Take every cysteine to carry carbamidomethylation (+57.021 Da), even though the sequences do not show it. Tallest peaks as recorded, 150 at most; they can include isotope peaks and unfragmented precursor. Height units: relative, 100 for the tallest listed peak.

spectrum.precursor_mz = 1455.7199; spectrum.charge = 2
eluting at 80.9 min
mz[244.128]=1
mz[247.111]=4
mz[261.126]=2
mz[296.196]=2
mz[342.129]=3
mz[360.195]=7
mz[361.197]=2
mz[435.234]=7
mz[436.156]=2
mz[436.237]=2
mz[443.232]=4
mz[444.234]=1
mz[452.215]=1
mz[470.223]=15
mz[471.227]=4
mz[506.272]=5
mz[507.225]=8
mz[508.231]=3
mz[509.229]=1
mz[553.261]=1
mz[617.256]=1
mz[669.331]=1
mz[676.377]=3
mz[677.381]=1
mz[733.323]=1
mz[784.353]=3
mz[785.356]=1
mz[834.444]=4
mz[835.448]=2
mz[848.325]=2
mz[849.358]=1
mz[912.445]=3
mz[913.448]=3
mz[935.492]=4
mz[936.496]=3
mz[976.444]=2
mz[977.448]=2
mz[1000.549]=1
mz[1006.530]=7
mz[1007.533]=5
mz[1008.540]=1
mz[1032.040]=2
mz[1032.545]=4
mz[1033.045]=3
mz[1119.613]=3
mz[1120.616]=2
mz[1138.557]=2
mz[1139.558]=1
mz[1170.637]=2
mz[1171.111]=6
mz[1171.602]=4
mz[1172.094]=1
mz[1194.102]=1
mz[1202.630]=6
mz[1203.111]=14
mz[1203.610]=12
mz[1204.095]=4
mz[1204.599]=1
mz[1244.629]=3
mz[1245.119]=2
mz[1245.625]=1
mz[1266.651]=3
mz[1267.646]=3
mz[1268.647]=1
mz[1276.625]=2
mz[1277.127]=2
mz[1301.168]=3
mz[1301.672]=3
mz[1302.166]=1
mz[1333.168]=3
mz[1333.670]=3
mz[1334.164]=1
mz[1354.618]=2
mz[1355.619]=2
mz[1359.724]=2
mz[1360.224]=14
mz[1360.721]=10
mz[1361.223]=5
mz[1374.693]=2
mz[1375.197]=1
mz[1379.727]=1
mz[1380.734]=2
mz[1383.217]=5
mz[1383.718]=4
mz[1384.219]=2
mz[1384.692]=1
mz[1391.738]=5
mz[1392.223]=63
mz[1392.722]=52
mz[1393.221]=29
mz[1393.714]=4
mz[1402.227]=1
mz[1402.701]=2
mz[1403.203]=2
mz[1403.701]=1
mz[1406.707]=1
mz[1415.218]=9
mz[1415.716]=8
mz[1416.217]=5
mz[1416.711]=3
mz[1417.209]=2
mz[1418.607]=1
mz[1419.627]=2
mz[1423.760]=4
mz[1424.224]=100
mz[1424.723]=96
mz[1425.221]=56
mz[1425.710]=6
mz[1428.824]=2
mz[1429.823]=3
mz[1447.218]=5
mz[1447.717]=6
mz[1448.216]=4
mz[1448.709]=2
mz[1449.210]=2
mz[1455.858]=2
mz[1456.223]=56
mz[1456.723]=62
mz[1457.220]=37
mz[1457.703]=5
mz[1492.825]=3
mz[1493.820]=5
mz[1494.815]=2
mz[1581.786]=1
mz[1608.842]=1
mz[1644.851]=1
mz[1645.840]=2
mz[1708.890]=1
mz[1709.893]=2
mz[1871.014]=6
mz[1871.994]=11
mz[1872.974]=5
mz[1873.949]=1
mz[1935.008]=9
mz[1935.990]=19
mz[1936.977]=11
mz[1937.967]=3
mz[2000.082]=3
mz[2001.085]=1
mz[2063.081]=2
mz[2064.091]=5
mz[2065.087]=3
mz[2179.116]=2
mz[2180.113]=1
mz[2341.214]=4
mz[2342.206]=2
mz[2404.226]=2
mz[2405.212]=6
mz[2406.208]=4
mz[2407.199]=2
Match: VMLM(+31.99)PEDKPETDLIM(+15.99)IATGTGIAPYR (70%); VM(+31.99)LMPEDKPETDLIM(+15.99)IATGTGIAPYR (20%)
The site of the modification is ambiguous.
Source protein: ferredoxin--NADP(+) reductase (Esi_0112_0005, D8LCX8); Protein positions: 224-249; Taxon: Ectocarpus siliculosus
Peak annotations (first sequence): 435.23 -> y3, 506.27 -> y4, 676.38 -> y6, 834.44 -> y8, 935.49 -> y9, 1006.53 -> y10, 1119.61 -> y11, 1266.65 -> y12, 1379.73 -> y13, 1492.83 -> y14, 1708.89 -> y16, 1935.01 -> y18, 2063.08 -> y19, 1032.04 -> y19++, 2404.23 -> y22, 507.23 -> b4, 733.32 -> b6, 976.44 -> b8, 1418.61 -> b12, 1428.82 -> y14-CH4SO, 1447.22 -> prec-NH3++, 436.24 -> y3 iso1, 508.23 -> b4 iso1, 677.38 -> y6 iso1, 835.45 -> y8 iso1, 936.50 -> y9 iso1, 977.45 -> b8 iso1, 1007.53 -> y10 iso1, 1008.54 -> y10 iso2, 1032.55 -> y19++ iso1, 1033.05 -> y19++ iso2, 1120.62 -> y11 iso1, 1267.65 -> y12 iso1, 1268.65 -> y12 iso2, 1380.73 -> y13 iso1, 1429.82 -> y14-CH4SO iso1, 1447.72 -> prec-NH3++ iso1, 1448.22 -> prec-NH3++ iso2, 1448.71 -> prec-NH3++ iso3, 1493.82 -> y14 iso1, 1494.82 -> y14 iso2, 1709.89 -> y16 iso1

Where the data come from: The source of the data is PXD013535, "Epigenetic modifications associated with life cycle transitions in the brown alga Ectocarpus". The analysed material came from Ectocarpus siliculosus. Sample details: strain: Ec32; material: histones from isolated nuclei; extract: acid-extracted histones, SDS-PAGE gel band, protease digest. Peptides were generated by digestion with trypsin. Fragmentation by HCD; spectra measured on Q Exactive HF-X.